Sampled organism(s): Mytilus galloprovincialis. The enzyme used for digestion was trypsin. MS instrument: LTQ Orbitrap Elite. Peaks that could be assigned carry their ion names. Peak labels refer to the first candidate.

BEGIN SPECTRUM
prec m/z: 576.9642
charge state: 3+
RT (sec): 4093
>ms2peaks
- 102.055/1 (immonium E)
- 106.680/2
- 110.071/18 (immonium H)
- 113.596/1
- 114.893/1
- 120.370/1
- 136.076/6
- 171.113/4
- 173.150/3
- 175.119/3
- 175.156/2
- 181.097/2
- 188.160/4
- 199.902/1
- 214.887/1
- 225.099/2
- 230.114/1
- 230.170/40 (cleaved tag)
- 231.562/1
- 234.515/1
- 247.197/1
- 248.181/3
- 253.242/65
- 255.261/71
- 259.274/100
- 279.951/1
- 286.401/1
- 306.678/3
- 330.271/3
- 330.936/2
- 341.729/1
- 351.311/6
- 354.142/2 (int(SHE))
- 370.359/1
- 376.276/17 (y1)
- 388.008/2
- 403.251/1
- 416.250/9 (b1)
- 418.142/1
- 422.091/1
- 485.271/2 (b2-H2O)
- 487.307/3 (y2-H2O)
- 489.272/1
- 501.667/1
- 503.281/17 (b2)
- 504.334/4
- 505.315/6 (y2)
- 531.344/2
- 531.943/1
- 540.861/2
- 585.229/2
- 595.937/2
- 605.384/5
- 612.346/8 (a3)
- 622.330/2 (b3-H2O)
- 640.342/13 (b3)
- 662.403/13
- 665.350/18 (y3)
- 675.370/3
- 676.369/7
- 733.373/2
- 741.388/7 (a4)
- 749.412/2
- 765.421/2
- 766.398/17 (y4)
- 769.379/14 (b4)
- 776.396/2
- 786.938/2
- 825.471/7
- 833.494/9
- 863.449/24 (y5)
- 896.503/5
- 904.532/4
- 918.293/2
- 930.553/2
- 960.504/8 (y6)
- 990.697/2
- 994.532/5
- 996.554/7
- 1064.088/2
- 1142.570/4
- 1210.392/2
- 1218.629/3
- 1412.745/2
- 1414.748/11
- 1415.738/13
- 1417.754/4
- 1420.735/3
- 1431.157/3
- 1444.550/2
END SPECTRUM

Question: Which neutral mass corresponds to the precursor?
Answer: Evaluating 3 × (m/z − 1.00728) gives 1727.871 Da.

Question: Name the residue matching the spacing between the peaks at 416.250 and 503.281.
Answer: Peak-to-peak difference 87.031; matches serine (S), residue mass 87.032.

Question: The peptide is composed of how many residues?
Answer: Length: 10 residues.

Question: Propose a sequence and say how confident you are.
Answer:
* [TMT6plex]-WSHEPPTC[Carbamidomethyl]EK[TMT6plex] (99%)
Apparently also in the isolation window: [TMT6plex]-K[TMT6plex]MDAYGTQK[TMT6plex] (3+), giving y2 504.334, y3 605.384, y4 662.403, y5 825.471, b3 833.494, y6 896.503, b4 904.532, y8 1142.570